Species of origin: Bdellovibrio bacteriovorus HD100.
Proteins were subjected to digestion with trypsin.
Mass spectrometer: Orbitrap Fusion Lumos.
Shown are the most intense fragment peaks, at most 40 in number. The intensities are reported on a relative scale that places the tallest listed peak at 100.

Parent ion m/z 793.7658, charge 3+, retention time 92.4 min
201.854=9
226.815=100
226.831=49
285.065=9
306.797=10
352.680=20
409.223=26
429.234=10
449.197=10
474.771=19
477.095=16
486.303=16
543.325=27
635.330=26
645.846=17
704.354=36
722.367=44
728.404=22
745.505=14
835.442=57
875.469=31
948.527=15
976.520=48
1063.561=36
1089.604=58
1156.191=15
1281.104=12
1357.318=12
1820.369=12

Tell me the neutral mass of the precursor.
2378.276 Da, i.e. (m/z − 1.00728) × 3.

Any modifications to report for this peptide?
Yes. To be listed: a TMTpro tag on the N-terminus.

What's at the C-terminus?
Arginine (R)

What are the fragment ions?
1089.604 [y10] | 835.442 [b5] | 976.520 [y9] | 722.367 [b4] | 1063.561 [b7] | 704.354 [b4-18] | 875.469 [y8] | 543.325 [y5] | 635.330 [b3] | 728.404 [y7] | 486.303 [y4] | 948.527 [b6] | 429.234 [y8-18^2]

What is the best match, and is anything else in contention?
  [+304.2071]-DSQSLLDQVITFANGPLTR 99%

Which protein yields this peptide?
DNA polymerase III subunit gamma/tau (dnaX, Q6MH32), residues 232 to 250.

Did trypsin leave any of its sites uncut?
None were missed.